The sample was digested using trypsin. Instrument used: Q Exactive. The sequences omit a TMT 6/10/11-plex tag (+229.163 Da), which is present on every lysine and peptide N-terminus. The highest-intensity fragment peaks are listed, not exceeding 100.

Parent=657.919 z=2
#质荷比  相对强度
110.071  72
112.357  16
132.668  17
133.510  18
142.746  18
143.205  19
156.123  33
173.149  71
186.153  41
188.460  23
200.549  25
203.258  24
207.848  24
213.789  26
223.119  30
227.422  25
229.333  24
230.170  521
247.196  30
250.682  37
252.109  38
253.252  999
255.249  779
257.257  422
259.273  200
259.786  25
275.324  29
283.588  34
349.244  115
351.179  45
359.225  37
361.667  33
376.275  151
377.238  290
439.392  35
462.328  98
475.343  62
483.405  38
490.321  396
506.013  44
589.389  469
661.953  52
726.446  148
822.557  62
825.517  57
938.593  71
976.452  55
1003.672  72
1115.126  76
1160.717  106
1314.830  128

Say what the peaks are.
110.071 is imm H | 230.170 is whole tag | 349.244 is a1 | 351.179 is int(VHN) | 376.275 is y1 | 377.238 is b1 | 462.328 is a2 | 475.343 is y2 | 490.321 is b2 | 589.389 is b3 | 726.446 is b4 | 825.517 is y5 | 938.593 is y6 | 1314.830 is p

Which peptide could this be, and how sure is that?
- FLVHNVK 0.99

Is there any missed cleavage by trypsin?
There are none.

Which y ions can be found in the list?
y1, y2, y5 and y6.

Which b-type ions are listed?
b1, b2, b3 and b4.

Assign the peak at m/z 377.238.
That peak, m/z 377.238, is b1: the first residue (F), charge 1+.